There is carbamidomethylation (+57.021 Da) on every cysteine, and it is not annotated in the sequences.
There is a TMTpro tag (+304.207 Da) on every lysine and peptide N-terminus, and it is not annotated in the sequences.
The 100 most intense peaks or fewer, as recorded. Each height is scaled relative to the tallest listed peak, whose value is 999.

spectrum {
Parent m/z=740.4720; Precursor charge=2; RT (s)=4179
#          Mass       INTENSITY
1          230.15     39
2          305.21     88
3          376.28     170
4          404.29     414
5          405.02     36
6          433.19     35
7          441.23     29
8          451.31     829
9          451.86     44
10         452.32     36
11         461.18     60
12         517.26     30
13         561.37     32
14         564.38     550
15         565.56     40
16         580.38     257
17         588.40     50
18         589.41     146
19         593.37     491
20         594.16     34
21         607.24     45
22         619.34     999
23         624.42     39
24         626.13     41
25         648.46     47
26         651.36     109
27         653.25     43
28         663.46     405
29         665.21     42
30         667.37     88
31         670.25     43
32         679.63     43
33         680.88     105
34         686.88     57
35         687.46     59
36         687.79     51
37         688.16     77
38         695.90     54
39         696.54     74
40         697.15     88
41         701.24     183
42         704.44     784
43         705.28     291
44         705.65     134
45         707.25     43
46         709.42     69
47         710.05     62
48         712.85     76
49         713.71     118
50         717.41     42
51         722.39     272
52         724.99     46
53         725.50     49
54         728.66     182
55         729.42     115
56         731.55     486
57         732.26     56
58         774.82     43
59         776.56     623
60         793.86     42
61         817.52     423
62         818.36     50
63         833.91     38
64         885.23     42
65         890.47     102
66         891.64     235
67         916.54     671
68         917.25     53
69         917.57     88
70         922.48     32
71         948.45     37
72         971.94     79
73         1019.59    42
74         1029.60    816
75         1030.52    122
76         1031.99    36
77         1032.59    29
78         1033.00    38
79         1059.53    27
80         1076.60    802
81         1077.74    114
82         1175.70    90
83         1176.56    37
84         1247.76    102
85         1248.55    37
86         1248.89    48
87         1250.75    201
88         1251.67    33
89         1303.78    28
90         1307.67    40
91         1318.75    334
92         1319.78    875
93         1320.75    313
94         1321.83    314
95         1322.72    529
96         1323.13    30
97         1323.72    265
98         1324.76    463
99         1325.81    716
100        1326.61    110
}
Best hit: VGQDIVIK - 99%
PTMs: only the fixed ones; Elemental formula: C55[13C]14H120N12[15N]4O18; Calculated mass: 1478.9318 Da; Mass error: -1.6 ppm; Matched intensity: 45%; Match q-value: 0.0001; Protein match: Ribose ABC transport system, periplasmic ribose-binding protein RbsB (KY5_7372c, A0A291QKP0); Protein positions: 335-342; Taxon: Streptomyces formicae
Annotation: 451.31 y1; 564.38 y2; 663.46 y3; 776.56 y4; 891.64 y5; 1019.59 y6; 1076.60 y7; 404.29 b1; 589.41 b3; 704.44 b4; 817.52 b5; 916.54 b6; 1029.60 b7; 1059.53 y7-NH3; 376.28 a1; 561.37 a3; 731.55 p-H2O 2+; 565.56 y2 iso1; 705.28 b4 iso1; 818.36 b5 iso1; 1030.52 b7 iso1; 1077.74 y7 iso1

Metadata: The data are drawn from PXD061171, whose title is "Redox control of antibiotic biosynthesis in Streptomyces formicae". Sample species: Streptomyces formicae. Conditions of this sample: material: whole-cell biomass; medium: SFM agar; time: 5 days growth. Cleavage enzyme: trypsin. Instrument: Orbitrap Eclipse, CID. Fragment m/z values are accurate only to about 0.5.